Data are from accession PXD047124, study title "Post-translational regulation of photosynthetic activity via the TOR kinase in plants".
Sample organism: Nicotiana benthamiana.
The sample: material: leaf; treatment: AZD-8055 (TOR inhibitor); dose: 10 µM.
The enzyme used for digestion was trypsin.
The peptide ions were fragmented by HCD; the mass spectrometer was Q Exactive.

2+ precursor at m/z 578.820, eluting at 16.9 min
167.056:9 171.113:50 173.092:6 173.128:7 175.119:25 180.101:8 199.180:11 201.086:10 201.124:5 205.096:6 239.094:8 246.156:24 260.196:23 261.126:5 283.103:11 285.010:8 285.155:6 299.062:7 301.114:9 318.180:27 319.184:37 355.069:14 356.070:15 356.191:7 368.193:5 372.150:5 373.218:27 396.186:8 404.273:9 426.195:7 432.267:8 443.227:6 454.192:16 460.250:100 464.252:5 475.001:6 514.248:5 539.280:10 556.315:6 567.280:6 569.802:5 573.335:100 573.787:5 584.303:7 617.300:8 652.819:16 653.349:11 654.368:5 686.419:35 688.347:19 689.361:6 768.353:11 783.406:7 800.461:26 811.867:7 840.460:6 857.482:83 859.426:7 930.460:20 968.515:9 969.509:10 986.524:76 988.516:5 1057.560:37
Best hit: VAEGNLISPTR, 0.99
Chemical formula: C49H85N15O17
Theoretical neutral mass: 1155.6248 Da
Matched intensity: 63%
Bond coverage: 9 of 10
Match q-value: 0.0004
Residues whose order the peaks leave open: P9-T10
Peak assignments:
171.113,b2
173.092,int(AE-CO)
173.128,int(IS-CO)
175.119,y1
201.086,int(AE)
201.124,int(IS)
283.103,int(EGN-H2O)
285.155,int(GNL)
301.114,int(EGN)
356.191,y3-NH3
372.150,int(AEGN)
373.218,y3
443.227,y4-NH3
454.192,b5-NH3
460.250,y4
567.280,b6-NH3
573.335,y5
584.303,b6
686.419,y6
800.461,y7
840.460,y8-NH3
857.482,y8
968.515,y9-H2O
969.509,y9-H2O 13C
986.524,y9
1057.560,y10